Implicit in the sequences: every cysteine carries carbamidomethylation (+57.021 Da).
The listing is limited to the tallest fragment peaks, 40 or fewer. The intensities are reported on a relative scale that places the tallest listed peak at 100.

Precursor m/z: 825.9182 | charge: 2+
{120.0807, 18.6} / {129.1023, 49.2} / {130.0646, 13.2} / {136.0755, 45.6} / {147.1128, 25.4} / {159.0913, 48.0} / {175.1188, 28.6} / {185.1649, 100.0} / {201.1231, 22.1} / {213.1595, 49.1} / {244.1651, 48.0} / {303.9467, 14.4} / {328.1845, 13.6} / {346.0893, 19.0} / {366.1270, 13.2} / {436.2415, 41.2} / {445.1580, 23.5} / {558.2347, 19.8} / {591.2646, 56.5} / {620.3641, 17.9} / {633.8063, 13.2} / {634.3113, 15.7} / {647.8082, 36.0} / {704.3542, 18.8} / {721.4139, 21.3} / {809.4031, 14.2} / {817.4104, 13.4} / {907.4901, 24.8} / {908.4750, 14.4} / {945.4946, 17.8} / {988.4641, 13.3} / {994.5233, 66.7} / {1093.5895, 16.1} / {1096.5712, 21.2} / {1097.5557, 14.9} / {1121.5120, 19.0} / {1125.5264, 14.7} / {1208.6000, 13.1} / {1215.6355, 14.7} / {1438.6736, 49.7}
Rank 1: IVDDDVSWTAISTTK
Assignment confidence: 99%
Next best: none close
Molecular formula: C72H115N17O27
Calculated monoisotopic mass: 1649.8148 Da
Backbone bonds with an ion: 9 of 14
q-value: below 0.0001
From protein: BUD13 homolog (BUD13, Q9BRD0)
Protein positions: 51-65
Species: Homo sapiens
Fragment matches:
| m/z | ion |
|---|---|
| 185.1649 | a2 |
| 994.5233 | y9 |
| 1438.6736 | y13 |
| 129.1023 | y1-H2O |
| 213.1595 | b2 |
| 159.0913 | immonium W |
| 436.2415 | y4 |
| 147.1128 | y1 |
| 907.4901 | y8 |
| 445.1580 | VDDD internal |
| 201.1231 | IS internal |
| 721.4139 | y7 |
| 558.2347 | b5 |
| 346.0893 | DDD internal |
| 620.3641 | y6 |
| 1093.5895 | y10 |
| 328.1845 | b3 |
| 817.4104 | parent-NH3^2 |

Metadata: Organism(s): Homo sapiens. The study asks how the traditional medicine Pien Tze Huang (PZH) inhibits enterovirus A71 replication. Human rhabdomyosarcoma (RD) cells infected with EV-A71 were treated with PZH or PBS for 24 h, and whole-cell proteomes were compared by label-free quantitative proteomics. The protein sample was treated with trypsin for digestion. The measurements used Q Exactive HF as the mass spectrometer and HCD for fragmentation.